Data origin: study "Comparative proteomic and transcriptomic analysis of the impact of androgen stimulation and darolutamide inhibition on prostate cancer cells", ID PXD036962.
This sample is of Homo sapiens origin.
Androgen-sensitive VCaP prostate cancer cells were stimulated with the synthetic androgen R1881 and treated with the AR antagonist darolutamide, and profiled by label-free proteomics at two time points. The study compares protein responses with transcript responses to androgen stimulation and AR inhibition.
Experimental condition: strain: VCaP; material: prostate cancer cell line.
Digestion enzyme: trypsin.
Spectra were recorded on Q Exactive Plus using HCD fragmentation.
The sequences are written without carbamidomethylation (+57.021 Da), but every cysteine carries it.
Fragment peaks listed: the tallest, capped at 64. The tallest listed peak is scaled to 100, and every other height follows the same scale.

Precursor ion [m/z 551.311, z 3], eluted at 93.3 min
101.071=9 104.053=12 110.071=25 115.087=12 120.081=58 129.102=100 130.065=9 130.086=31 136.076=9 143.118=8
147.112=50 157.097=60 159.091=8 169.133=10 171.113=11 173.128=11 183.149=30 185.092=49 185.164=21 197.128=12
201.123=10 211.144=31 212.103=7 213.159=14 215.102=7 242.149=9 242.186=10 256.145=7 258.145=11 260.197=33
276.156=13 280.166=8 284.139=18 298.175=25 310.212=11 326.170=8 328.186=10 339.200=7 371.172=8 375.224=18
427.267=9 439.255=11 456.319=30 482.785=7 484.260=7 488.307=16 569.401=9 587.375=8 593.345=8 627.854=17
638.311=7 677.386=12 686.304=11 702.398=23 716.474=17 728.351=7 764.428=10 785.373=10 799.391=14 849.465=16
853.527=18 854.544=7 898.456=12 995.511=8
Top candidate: SPLVAAMQHFLPVLK picked at isotope +1
Reliability: 0.90
Next best: none close
Chemical formula: C78H127N19O18S; Theoretical neutral mass: 1649.9327 Da; Source protein: Importin-7 (IPO7, O95373); Residues: 168-182; Organism: Homo sapiens; Neutral mass: 1650.911 Da (M+1 peak)
Fragment matches: 101.071 is Q immonium, 104.053 is M immonium, 110.071 is H immonium, 120.081 is F immonium, 129.102 is y1-H2O, 130.086 is y1-NH3, 143.118 is int(VA-CO), 147.112 is y1, 157.097 is a2, 169.133 is int(PV-CO), 171.113 is int(VA), 183.149 is int(PL-CO), 185.092 is b2, 185.164 is int(LV-CO), 197.128 is int(PV), 211.144 is int(PL), 213.159 is int(LV), 242.149 is int(VAA), 242.186 is y2-H2O, 260.197 is y2, 280.166 is b3-H2O, 298.175 is b3, 310.212 is int(PLV), 427.267 is y7^2, 456.319 is y4, 482.785 is y8-NH3^2, 569.401 is y5, 627.854 is y11^2, 677.386 is y12^2, 716.474 is y6, 853.527 is y7